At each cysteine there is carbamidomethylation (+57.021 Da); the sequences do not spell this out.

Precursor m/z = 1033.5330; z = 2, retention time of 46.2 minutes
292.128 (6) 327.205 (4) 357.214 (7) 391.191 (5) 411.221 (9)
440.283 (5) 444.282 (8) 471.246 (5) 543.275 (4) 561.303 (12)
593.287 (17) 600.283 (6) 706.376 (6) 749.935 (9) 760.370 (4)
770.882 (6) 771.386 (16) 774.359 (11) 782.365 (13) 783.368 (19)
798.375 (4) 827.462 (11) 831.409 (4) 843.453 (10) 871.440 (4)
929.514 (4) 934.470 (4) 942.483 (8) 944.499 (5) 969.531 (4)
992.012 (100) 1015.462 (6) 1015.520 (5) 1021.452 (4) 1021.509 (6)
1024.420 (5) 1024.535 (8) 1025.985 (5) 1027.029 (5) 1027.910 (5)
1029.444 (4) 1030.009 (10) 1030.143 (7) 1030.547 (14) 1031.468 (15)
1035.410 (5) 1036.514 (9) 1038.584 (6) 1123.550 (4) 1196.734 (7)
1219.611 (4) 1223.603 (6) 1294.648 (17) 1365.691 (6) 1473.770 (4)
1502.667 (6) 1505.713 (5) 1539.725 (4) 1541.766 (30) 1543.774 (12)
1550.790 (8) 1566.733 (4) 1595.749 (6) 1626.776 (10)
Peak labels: 593.287: y5+ | 1294.648: y12+ | 1626.776: y16+ | 843.453: b10+ | 1024.535: precursor-H2O++ | 1223.603: y11+ | 1365.691: y13+ | 706.376: y6+ | 1021.509: y9+ | 440.283: b5+ | 944.499: b11+ | 934.470: y8+ | 327.205: b4+ | 1539.725: y15+ | 1473.770: b16+
Rank 1: IAAALSSSAATTSDIISTTER (high, 99%)
Formula: C85H148N24O35
Calculated mass: 2065.0539 Da
Mass error: -1.2 ppm
Share of listed intensity explained: 19%
Observed mass: 2065.051 Da
Order taken from the database: I1-A4, D14-I15, S17-R21

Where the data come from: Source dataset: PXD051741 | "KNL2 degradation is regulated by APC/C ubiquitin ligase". Sample source (organism): Arabidopsis thaliana. Experimental condition: extract: IgG bead affinity purification, in-gel tryptic digest. The proteins were cleaved with trypsin. Measurements were performed with maXis as the instrument.